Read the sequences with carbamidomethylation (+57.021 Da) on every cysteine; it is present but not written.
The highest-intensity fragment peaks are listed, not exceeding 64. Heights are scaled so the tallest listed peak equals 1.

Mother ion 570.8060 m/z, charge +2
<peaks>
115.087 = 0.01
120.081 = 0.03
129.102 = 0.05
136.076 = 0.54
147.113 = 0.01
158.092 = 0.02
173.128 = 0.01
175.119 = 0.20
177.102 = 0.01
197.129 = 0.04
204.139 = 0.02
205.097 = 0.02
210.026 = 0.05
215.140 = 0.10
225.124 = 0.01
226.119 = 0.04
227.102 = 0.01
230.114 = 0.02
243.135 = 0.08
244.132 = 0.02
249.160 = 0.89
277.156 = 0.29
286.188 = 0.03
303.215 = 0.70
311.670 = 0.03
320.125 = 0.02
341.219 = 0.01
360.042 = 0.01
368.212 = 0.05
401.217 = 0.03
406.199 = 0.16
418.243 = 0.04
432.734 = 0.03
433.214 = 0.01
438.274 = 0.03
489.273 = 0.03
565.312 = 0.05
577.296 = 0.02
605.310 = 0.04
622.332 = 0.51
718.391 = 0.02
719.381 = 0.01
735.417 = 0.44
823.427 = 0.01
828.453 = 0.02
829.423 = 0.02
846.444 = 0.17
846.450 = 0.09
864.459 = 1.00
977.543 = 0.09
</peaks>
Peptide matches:
1. YIEIGFDKR | 0.99
Modified residues: none; Molecular formula: C53H81N13O15; Mass error: -0.1 ppm; Share of listed intensity explained: 92%; Cleavages seen: 8 of 8; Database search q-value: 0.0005; Order not shown by the fragments: none
Explained peaks: y1 175.119 | y2 303.215 | y3 418.243 | y4 565.312 | y5 622.332 | y5²⁺ 311.670 | y6 735.417 | y6²⁺ 368.212 | y7 864.459 | y7²⁺ 432.734 | y8 977.543 | y8²⁺ 489.273 | b2 277.156 | b3 406.199 | y1-NH3 158.092 | y2-NH3 286.188 | y3-NH3 401.217 | y5-NH3 605.310 | y6-NH3 718.391 | y7-H2O 846.444 | a2 249.160 | internal GF-CO 177.102 | internal GF 205.097 | internal IE-CO 215.140 | internal IE-H2O 225.124 | internal IE 243.135 | internal DK 244.132 | internal GFD 320.125 | immonium F 120.081 | immonium Y 136.076

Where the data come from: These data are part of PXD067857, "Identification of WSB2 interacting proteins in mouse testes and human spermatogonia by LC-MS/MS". Species in the dataset: Homo sapiens and Mus musculus. The sample: material: testis lysate; treatment: control IgG pull-down. The peptides result from digestion with trypsin. MS used: Orbitrap Fusion Lumos. The software merged each recognised isotope cluster into one peak at charge 1.